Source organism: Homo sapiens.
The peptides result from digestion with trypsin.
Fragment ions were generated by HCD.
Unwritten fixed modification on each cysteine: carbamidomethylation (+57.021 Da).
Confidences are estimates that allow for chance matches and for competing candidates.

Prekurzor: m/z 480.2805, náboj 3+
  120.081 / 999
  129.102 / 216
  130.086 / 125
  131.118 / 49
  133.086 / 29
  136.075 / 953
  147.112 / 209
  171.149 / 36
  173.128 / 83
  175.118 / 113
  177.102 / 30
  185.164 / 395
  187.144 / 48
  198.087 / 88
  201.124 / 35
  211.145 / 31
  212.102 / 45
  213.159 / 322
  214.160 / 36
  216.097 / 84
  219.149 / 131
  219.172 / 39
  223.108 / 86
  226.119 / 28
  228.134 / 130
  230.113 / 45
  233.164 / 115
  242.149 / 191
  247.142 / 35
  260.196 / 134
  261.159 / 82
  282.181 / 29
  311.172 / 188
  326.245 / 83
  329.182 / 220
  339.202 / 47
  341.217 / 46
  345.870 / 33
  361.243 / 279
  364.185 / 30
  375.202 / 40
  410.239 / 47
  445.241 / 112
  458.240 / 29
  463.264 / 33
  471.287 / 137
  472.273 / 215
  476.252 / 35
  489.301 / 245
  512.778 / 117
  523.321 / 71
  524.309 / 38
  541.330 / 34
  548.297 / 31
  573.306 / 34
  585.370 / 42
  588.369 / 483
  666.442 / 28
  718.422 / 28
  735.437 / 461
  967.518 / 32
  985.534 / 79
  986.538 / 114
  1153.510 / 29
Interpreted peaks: imm(F) at 120.081 | y1-H2O at 129.102 | y1-NH3 at 130.086 | imm(Y) at 136.075 | y1 at 147.112 | a2 at 185.164 | internal QS-H2O at 198.087 | internal QT-H2O at 212.102 | b2 at 213.159 | b2 M+1 at 214.160 | internal QS at 216.097 | internal FV-CO at 219.149 | internal VQ at 228.134 | internal QT at 230.113 | internal IQ at 242.149 | internal FV at 247.142 | y2 at 260.196 | internal IQS-H2O at 311.172 | b3 at 326.245 | internal IQS at 329.182 | internal VIQ at 341.217 | y3 at 361.243 | internal FVQ at 375.202 | y4-H2O at 471.287 | y4-NH3 at 472.273 | internal FVQT at 476.252 | y4 at 489.301 | b5-H2O at 523.321 | b5-NH3 at 524.309 | b5 at 541.330 | y9-H2O++ at 548.297 | y5 at 588.369 | y6 at 735.437 | y8-H2O at 967.518 | y8 at 985.534
Top candidate: LVIQSYFVQTLK
Estimated probability: 99%
Not ruled out: none close
Mods: none
Formula: C69H111N15O18
Calculated monoisotopic mass: 1437.8232 Da
Cleavages seen: 10 of 11
Organism: Homo sapiens
Neutral mass: 1437.820 Da
Order taken from the database: L1-V2